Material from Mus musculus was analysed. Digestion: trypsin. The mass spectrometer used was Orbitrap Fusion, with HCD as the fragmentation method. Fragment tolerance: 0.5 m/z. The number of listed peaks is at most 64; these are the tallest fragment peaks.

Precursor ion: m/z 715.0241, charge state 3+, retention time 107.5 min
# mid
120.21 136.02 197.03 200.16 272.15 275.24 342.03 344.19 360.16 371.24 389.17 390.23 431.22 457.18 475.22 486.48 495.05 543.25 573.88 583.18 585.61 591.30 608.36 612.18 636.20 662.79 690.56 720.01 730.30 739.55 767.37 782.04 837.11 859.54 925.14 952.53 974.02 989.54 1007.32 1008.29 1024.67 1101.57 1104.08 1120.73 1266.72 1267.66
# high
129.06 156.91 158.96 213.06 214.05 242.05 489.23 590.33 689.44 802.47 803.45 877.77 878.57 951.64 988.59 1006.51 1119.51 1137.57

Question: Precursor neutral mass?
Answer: 2142.050 Da, the result of (m/z minus 1.00728) times 3.

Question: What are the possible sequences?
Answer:
1) QLFPDFEFMWLVDEAKK (confidence 0.99)

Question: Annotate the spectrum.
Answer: 120.21: imm F, 129.06: y(1)-H2O+, 158.96: imm W, 214.05: a(2)+, 242.05: b(2)+, 275.24: y(2)+, 371.24: b(3)-H2O+, 389.17: b(3)+, 475.22: y(4)+, 495.05: y(8)++, 590.33: y(5)+, 591.30: y(5)+ M+1, 689.44: y(6)+, 690.56: y(6)+ M+1, 730.30: b(6)-H2O+, 802.47: y(7)+, 803.45: y(7)+ M+1, 877.77: y(14)++, 951.64: y(15)++, 988.59: y(8)+, 989.54: y(8)+ M+1, 1006.51: b(8)-H2O+, 1007.32: b(8)-H2O+ M+1, 1101.57: y(9)-H2O+, 1119.51: y(9)+, 1137.57: b(9)-H2O+, 1266.72: y(10)+

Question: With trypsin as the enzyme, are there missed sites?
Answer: 1 skipped, after K16.

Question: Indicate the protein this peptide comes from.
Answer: AarF domain-containing protein kinase 1 (Adck1, Q9D0L4), residues 202 to 218.

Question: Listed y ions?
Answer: y2, y4, y5, y6, y7, y8, y9, y10, y14 and y15.